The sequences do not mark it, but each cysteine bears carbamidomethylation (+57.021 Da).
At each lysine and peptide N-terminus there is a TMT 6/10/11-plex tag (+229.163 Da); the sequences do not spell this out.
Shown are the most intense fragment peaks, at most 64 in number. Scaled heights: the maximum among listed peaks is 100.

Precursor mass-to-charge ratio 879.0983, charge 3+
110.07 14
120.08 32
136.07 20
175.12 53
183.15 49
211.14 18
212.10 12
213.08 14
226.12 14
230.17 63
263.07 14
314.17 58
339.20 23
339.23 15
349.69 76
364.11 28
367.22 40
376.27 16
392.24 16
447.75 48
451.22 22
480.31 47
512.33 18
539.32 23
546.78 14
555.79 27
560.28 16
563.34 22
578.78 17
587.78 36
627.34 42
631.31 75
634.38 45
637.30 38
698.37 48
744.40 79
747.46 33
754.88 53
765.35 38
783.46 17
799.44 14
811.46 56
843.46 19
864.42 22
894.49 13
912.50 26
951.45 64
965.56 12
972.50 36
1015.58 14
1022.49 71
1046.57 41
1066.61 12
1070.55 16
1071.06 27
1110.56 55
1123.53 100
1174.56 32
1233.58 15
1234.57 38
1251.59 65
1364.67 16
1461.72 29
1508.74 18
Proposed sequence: HLM(ox)ALTM(ox)DPLQTASVQWFER (confidence 0.99)
Elemental formula: C114[13C]4H184N29[15N]O34S2; Monoisotopic mass: 2634.3137 Da; Backbone bonds with an ion: 17 of 19; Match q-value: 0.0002; Source protein: Adenylosuccinate lyase (Adsl, P54822); Neutral mass: 2634.273 Da; Stretches of unproven order: M7-D8, F18-E19
Annotation: 110.07 (H immonium), 120.08 (F immonium), 175.12 (y(1)), 183.15 (int(PL-28)), 211.14 (int(PL)), 213.08 (int(DP)), 226.12 (y(3)^2+), 230.17 (whole tag), 263.07 (int(M(ox)D)), 314.17 (b(3)^2+), 339.20 (int(PLQ)), 339.23 (a(1)), 349.69 (b(4)^2+), 364.11 (int(TM(ox)D)), 367.22 (b(1)), 447.75 (b(6)-18^2+), 451.22 (y(3)), 480.31 (b(2)), 563.34 (b(3)-64), 578.78 (b(8)-18^2+), 587.78 (b(8)^2+), 627.34 (b(3)), 634.38 (b(4)-64), 637.30 (y(4)), 698.37 (b(4)), 747.46 (b(5)-64), 765.35 (y(5)), 783.46 (a(5)), 811.46 (b(5)), 864.42 (y(6)), 894.49 (b(6)-18), 912.50 (b(6)), 951.45 (y(7)), 1022.49 (y(8)), 1110.56 (b(8)-64), 1123.53 (y(9)), 1174.56 (b(8)), 1233.58 (y(10)-18), 1234.57 (y(10)-17), 1251.59 (y(10)), 1364.67 (y(11)), 1461.72 (y(12))

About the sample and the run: Derived from Mus musculus. Experimental condition: run type: fraction series; material: striatum; mixed conditions: vehicle + L-dopa and sitagliptin + L-dopa; fraction: fraction 09. The protease used was trypsin. The fragmentation method was HCD, and the measurements were made on Orbitrap Exploris 240.